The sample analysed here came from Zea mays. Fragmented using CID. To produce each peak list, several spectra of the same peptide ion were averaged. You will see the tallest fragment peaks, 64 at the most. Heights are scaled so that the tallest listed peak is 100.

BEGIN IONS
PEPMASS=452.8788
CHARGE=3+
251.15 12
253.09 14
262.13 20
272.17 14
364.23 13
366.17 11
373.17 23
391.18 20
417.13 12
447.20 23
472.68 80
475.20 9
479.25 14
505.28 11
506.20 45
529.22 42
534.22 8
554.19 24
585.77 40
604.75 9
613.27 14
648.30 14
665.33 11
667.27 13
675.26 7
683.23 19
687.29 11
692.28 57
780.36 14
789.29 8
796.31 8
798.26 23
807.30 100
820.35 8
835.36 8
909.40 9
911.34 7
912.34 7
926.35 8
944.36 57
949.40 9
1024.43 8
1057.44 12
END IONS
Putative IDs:
1) WILHDWDEDK (99%)
Modifications: none
Formula: C63H85N15O19
Calculated mass: 1355.6146 Da
Matched intensity: 76%
Bonds covered: 8 of 9
Residues whose order the peaks leave open: D9-K10
Peak identities: {"internal LH": 251.15, "internal HD": 253.09, "y2": 262.13, "a2": 272.17, "internal ILH": 364.23, "internal LHD": 366.17, "y3-H2O": 373.17, "y3": 391.18, "internal DWD": 417.13, "parent-NH3^3": 447.20, "y7^2": 472.68, "internal ILHD": 479.25, "y4": 506.20, "y8^2": 529.22, "internal HDWD": 554.19, "y9^2": 585.77, "b5": 665.33, "y5-NH3": 675.26, "y5": 692.28, "y6-H2O": 789.29, "y6": 807.30, "y7-H2O": 926.35, "y7": 944.36, "y8": 1057.44}